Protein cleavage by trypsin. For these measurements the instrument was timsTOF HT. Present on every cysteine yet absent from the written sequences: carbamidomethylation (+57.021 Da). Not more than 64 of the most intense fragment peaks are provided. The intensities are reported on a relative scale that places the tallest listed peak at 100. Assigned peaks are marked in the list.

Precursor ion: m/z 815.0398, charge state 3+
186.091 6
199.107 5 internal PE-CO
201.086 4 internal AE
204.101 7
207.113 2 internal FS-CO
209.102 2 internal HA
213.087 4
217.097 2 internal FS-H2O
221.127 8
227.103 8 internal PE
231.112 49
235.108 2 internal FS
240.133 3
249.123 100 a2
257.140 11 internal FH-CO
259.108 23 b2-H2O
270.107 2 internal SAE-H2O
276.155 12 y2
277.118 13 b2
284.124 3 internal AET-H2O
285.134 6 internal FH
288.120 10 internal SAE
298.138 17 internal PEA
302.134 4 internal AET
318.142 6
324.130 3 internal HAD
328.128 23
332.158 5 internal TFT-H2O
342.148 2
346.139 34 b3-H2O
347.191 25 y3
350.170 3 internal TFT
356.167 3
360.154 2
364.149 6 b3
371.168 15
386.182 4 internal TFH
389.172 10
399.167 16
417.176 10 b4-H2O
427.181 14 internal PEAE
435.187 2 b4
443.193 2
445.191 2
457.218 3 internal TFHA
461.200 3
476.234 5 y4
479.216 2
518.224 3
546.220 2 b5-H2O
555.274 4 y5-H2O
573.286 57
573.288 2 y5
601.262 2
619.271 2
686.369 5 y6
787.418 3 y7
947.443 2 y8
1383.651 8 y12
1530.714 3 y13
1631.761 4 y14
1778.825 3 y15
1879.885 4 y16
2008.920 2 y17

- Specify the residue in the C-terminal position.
  Residue: lysine (K).

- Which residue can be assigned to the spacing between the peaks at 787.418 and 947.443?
  The match is cysteine (C) with carbamidomethylation: gap 160.025, residue mass 160.031.

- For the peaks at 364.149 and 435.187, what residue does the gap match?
  Taking the difference yields 71.038, in agreement with alanine (A), residue mass 71.037.

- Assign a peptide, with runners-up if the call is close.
  EFSAETFTFHADLCTLPEAEK, probability 0.99

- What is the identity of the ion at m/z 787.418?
  Ion y7 is the peak at m/z 787.418: the last 7 residues (TLPEAEK), charge 1+.